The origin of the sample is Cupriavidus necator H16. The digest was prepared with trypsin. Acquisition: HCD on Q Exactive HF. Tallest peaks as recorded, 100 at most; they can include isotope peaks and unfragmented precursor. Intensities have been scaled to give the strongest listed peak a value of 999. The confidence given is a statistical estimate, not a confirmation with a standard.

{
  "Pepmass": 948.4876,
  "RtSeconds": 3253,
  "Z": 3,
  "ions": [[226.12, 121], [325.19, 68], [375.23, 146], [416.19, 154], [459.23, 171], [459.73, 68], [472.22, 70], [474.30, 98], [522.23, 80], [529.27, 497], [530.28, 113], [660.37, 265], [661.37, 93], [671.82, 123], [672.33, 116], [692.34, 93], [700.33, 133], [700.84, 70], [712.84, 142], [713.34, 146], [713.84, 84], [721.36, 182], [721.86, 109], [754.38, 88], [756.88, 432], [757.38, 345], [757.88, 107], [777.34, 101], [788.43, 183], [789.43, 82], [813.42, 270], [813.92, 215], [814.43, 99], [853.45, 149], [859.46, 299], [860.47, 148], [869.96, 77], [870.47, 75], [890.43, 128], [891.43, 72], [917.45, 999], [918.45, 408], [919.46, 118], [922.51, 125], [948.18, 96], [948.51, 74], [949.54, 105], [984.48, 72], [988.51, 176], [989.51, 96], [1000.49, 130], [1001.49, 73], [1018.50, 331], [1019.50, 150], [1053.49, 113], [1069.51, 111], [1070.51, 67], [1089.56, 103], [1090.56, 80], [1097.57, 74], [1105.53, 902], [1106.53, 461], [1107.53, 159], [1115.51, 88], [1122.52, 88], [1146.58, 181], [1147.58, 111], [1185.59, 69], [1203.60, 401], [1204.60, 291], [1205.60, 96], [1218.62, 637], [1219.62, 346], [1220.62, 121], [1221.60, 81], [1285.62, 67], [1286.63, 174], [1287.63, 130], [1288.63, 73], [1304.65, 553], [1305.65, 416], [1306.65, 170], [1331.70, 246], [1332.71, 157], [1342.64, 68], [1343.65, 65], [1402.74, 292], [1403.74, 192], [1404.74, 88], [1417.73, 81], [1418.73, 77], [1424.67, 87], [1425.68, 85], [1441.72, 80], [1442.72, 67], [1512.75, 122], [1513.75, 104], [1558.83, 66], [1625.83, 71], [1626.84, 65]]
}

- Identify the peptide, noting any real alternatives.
  1. GRSDIPQVM(ox)N(deam)GLGVAIISTPQGLMTDR (prob. 0.99)

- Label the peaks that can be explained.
  522.23: y4 | 692.34: y6 | 917.45: y8 | 459.23: y8^2 | 1018.50: y9 | 1105.53: y10 | 1218.62: y11 | 1331.70: y12 | 1402.74: y13 | 1558.83: y15 | 416.19: b4 | 529.27: b5 | 754.38: b7 | 853.45: b8 | 1000.49: b9 | 1115.51: b10 | 1285.62: b12 | 1342.64: b13 | 671.82: b13^2 | 1441.72: b14 | 721.36: b14^2 | 1512.75: b15 | 756.88: b15^2 | 1625.83: b16 | 813.42: b16^2 | 869.96: b17^2 | 1424.67: b14-NH3 | 712.84: b14-NH3^2 | 226.12: internal PQ | 325.19: internal PQV | 472.22: internal PQVM(ox) | 459.73: y8^2 13C | 530.28: b5 13C | 672.33: b13^2 13C | 713.34: b14-NH3^2 13C | 713.84: b14-NH3^2 13C2 | 721.86: b14^2 13C | 757.38: b15^2 13C | 757.88: b15^2 13C2 | 813.92: b16^2 13C | 814.43: b16^2 13C2 | 870.47: b17^2 13C | 918.45: y8 13C | 919.46: y8 13C2 | 1001.49: b9 13C | 1019.50: y9 13C | 1106.53: y10 13C | 1107.53: y10 13C2 | 1219.62: y11 13C | 1220.62: y11 13C2 | 1332.71: y12 13C | 1343.65: b13 13C | 1403.74: y13 13C | 1404.74: y13 13C2 | 1425.68: b14-NH3 13C | 1442.72: b14 13C | 1513.75: b15 13C | 1626.84: b16 13C